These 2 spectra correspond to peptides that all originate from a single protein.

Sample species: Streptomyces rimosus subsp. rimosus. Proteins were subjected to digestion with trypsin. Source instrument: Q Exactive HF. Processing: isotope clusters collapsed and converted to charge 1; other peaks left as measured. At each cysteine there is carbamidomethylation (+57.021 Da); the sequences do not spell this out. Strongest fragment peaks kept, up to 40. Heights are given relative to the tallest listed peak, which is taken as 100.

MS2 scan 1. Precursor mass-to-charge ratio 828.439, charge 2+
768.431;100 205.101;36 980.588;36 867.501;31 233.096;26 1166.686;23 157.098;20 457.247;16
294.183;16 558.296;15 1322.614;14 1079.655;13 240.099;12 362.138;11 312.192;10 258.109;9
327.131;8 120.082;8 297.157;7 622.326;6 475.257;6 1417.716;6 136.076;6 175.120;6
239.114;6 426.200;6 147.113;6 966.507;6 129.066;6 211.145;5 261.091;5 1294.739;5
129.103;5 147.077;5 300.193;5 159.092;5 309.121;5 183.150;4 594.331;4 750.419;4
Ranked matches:
#1 TMEQSVIVPLTYFK (secure, 99%)
Marked peaks:
768.431;100[y6] 205.101;36[a2] 980.588;36[y8] 867.501;31[y7] 233.096;26[b2] 1166.686;23[y10] 157.098;20[?] 457.247;16[y3]
294.183;16[y2] 558.296;15[y4] 1322.614;14[?] 1079.655;13[y9] 240.099;12[EQ-18 internal] 362.138;11[b3] 312.192;10[PLT internal] 258.109;9[EQ internal]
327.131;8[?] 120.082;8[imm F] 297.157;7[?] 622.326;6[PLTYF internal] 475.257;6[PLTY internal] 1417.716;6[?] 136.076;6[imm Y] 175.120;6[?]
239.114;6[?] 426.200;6[?] 147.113;6[y1] 966.507;6[?] 129.066;6[?] 211.145;5[PL internal] 261.091;5[ME internal] 1294.739;5[y11]
129.103;5[y1-18] 147.077;5[?] 300.193;5[SVI internal] 159.092;5[?] 309.121;5[?] 183.150;4[PL-28 internal] 594.331;4[?] 750.419;4[y6-18]

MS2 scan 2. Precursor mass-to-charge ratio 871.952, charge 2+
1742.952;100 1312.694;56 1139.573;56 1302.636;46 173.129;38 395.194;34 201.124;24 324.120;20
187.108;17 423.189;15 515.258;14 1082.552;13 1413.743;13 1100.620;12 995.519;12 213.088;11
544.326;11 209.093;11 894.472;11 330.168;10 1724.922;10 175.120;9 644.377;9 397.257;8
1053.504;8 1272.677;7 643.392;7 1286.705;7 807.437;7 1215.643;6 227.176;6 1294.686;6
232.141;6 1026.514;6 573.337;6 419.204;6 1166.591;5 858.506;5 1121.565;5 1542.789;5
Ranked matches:
#1 SIETPDDQTIVFHLK (secure, 99%)
Marked peaks:
1742.952;100[?] 1312.694;56[y11] 1139.573;56[?] 1302.636;46[?] 173.129;38[a2] 395.194;34[?] 201.124;24[b2] 324.120;20[?]
187.108;17[?] 423.189;15[?] 515.258;14[?] 1082.552;13[?] 1413.743;13[y12] 1100.620;12[y9] 995.519;12[?] 213.088;11[?]
544.326;11[y4] 209.093;11[?] 894.472;11[?] 330.168;10[b3] 1724.922;10[?] 175.120;9[?] 644.377;9[?] 397.257;8[y3]
1053.504;8[?] 1272.677;7[?] 643.392;7[y5] 1286.705;7[?] 807.437;7[?] 1215.643;6[y10] 227.176;6[?] 1294.686;6[y11-18]
232.141;6[?] 1026.514;6[?] 573.337;6[?] 419.204;6[?] 1166.591;5[?] 858.506;5[?] 1121.565;5[?] 1542.789;5[y13]

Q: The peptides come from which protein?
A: D,D-dipeptide-binding periplasmic protein DdpA (ddpA1, A0ABY3YYQ5).

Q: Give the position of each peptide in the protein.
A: SIETPDDQTIVFHLK (184-198), TMEQSVIVPLTYFK (538-551).

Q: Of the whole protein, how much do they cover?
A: They account for 29 of the protein's 582 residues (5%).